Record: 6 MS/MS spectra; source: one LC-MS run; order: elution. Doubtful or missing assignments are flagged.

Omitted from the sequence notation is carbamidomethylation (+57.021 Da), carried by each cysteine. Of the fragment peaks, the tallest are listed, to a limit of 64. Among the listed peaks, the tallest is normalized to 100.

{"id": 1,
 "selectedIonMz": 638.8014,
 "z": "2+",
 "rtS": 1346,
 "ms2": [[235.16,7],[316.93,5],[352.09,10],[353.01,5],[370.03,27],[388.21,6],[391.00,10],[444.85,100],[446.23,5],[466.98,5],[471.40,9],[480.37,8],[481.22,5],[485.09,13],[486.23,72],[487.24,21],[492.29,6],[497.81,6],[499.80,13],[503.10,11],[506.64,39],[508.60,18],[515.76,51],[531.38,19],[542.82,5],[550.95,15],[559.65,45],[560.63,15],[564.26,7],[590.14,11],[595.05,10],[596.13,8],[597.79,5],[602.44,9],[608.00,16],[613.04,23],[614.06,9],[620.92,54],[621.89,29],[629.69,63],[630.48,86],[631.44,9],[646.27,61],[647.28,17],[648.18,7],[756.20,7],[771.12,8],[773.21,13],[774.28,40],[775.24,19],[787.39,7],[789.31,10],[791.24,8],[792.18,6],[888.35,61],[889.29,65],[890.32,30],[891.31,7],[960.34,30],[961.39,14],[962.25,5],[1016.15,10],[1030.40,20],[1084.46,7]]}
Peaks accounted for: b4 at 316.93 | b5-18 at 370.03 | b6-18 at 485.09 | y4 at 486.23 | y4+i at 487.24 | b6 at 503.10 | y9^2 at 531.38 | y10^2 at 559.65 | prec-18^2 at 629.69 | y5 at 646.27 | y5+i at 647.28 | b8-18 at 773.21 | y6 at 774.28 | y6+i at 775.24 | b8 at 791.24 | b9 at 888.35 | y7 at 889.29 | y7+i at 890.32 | y8 at 960.34 | y8+i at 961.39 | b11-18 at 1084.46
Candidates, best first:
1. GTGTAN[+0.9840]QCPTIR (0.85)
2. GTGTANQ[+0.9840]CPTIR (0.15)
Too few site-determining ions to place the modification firmly.
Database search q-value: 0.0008

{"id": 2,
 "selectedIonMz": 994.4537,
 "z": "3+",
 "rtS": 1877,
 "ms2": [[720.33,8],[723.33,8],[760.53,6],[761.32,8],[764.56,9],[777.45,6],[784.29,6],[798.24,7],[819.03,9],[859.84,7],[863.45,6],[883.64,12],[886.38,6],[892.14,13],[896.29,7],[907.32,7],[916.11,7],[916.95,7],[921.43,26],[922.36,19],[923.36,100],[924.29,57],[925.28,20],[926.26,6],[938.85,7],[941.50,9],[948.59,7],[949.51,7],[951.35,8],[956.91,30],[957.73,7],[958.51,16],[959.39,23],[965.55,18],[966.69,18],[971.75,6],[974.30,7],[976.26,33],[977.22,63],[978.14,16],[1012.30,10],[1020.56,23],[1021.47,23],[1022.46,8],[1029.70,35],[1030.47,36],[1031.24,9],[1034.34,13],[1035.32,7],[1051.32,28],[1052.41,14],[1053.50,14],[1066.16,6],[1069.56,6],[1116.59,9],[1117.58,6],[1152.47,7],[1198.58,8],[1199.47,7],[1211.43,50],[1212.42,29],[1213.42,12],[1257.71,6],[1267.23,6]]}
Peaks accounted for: b8 at 951.35 | y16^2 at 959.39 | y9 at 1021.47 | y9+i at 1022.46 | b17^2 at 1030.47 | b10 at 1211.43 | b10+i at 1212.42
Candidates, best first:
1. DPVYFESLLM[+15.9949]IDEFNMVDETNSQTK (0.30)
2. SVDVSQEDKPISEQSNSVQPSSSDSSEK with an M+1 precursor (0.10)
3. SVDVSQEDKPISEQSNSVQ[+0.9840]PSSSDSSEK (0.05)

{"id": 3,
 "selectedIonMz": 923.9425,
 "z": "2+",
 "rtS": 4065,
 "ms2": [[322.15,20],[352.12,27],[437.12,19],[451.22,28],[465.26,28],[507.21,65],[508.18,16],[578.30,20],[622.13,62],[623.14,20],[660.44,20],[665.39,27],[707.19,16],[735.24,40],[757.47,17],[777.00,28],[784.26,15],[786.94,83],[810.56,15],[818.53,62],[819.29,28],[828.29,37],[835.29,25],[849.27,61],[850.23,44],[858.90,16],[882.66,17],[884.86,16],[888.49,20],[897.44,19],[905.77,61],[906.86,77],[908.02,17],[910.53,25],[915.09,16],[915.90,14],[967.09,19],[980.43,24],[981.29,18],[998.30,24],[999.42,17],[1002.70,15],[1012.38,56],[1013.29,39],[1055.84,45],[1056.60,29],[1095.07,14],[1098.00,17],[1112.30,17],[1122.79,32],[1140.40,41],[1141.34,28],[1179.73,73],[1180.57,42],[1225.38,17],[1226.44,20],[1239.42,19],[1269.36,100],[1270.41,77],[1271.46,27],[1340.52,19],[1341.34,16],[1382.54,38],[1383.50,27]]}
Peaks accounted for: y2 at 322.15 | b3 at 352.12 | a4 at 437.12 | y4 at 507.21 | y4+i at 508.18 | b5 at 578.30 | y5 at 622.13 | y5+i at 623.14 | b6 at 707.19 | y6 at 735.24 | y13^2 at 777.00 | b7 at 835.29 | y7 at 849.27 | prec-18^2 at 915.09 | b8 at 998.30 | b8+i at 999.42 | y8 at 1012.38 | y8+i at 1013.29 | b9 at 1112.30 | y9 at 1140.40 | y9+i at 1141.34 | b10 at 1225.38 | y10 at 1269.36 | y10+i at 1270.41 | b11 at 1340.52 | b11+i at 1341.34 | y11 at 1382.54 | y11+i at 1383.50
Candidates, best first:
1. MYGLIEQYNLN[+0.9840]GQFR (0.95)
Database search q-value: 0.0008

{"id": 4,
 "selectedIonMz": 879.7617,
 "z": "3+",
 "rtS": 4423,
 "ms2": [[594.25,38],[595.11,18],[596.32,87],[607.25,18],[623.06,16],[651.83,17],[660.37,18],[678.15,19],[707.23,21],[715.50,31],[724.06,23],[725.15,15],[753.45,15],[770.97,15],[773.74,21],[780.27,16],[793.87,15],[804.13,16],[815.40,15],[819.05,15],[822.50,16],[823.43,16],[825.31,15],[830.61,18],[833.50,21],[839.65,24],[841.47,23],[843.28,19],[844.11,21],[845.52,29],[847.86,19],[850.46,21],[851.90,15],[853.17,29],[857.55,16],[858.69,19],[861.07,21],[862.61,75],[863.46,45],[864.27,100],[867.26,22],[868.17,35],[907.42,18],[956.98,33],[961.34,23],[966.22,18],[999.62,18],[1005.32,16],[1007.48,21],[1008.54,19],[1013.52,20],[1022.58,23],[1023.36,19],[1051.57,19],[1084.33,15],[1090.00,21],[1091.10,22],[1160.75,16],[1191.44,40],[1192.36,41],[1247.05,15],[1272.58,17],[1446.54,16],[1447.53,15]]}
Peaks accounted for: b12-18^2 at 594.25 | y11^2 at 596.32 | y5 at 607.25 | y6 at 678.15 | b14^2 at 724.06 | y14^2 at 773.74 | y15^2 at 839.65 | b9-18 at 843.28 | y9 at 1007.48 | y20^2 at 1090.00 | y11 at 1191.44 | b14 at 1446.54 | b14+i at 1447.53
Candidates, best first:
1. AGTQTPTGFVMNLQPSEAEAGFDIR (0.75)

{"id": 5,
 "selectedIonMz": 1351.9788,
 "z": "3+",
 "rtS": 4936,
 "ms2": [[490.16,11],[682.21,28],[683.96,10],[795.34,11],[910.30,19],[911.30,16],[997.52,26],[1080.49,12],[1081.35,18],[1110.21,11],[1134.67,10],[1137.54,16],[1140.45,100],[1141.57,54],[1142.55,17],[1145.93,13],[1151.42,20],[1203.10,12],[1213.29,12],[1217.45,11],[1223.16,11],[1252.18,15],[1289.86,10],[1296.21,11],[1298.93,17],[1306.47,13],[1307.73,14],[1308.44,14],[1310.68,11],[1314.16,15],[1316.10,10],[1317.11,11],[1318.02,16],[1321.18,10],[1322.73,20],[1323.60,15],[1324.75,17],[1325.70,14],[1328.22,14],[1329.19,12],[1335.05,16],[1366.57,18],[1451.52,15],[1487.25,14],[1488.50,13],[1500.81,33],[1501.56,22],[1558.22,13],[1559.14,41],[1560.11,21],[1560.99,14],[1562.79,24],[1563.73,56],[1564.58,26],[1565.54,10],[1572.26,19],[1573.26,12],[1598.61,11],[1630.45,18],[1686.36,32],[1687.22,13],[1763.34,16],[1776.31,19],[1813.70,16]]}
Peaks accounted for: y5 at 682.21 | y6 at 795.34 | y7 at 910.30 | a10 at 997.52 | y9 at 1080.49 | b19^2 at 1081.35 | b20^2 or b11-17 at 1137.54 | y10 at 1151.42 | b24^2 at 1322.73 | b26^2 at 1451.52 | b27^2 at 1487.25 | b29-17^2 or b29-18^2 at 1563.73 | b29^2 at 1572.26 | b31^2 at 1686.36 | y31^2 at 1763.34 | y32^2 at 1813.70
Candidates, best first:
1. VTLITPSGKQEVECPDDQYILDAAEEAGIDLPYSCR with an M+1 precursor (0.90)
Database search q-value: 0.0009

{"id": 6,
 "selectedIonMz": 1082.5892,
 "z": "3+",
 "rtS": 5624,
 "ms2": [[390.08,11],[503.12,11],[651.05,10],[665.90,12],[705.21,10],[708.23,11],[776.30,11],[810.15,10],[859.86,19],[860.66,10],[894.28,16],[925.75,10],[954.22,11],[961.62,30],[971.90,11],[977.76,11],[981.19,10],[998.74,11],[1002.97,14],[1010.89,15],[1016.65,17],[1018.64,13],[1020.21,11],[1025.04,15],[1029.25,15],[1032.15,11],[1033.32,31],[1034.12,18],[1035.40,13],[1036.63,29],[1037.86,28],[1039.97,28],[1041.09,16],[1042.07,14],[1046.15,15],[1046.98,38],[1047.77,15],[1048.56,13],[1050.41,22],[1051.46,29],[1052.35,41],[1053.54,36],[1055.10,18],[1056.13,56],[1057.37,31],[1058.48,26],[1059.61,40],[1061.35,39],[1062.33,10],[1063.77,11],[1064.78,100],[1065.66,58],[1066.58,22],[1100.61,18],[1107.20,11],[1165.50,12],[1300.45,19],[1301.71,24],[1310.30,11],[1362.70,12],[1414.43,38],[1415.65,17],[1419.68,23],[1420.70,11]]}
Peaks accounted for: none made
Candidates, best first: unknown

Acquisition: Proteins were digested with trypsin. The fragments were produced by CID. Expect fragment mass errors of up to 0.5 m/z.